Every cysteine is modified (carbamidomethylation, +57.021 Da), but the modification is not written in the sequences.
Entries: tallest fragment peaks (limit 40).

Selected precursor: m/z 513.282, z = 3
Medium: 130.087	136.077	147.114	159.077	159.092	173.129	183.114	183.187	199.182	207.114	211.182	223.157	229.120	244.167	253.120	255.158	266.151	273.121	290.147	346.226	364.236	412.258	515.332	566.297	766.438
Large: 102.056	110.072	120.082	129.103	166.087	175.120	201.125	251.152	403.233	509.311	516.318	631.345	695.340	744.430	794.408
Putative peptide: HLISDEVLDLIDR
Match probability: 99%
Not ruled out: -
Modified residues: none
Monoisotopic mass: 1536.8148 Da
Species: Candida albicans
Identified fragments: 102.056 is imm E, 110.072 is imm H, 173.129 is internal-IS-CO, 175.120 is y(1), 183.114 is internal-IS-H2O, 201.125 is internal-IS, 223.157 is a(2), 229.120 is internal-EV, 251.152 is b(2), 273.121 is y(2)-NH3, 290.147 is y(2), 346.226 is b(3)-H2O, 364.236 is b(3), 403.233 is y(3), 516.318 is y(4), 566.297 is b(5), 631.345 is y(5), 695.340 is b(6), 744.430 is y(6), 794.408 is b(7)

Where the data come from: The sample was taken from Candida albicans. Sample conditions: material: isolated mitochondria; extract: FASP trypsin digest. Digestion protease: trypsin. Acquired on LTQ Orbitrap Elite with HCD.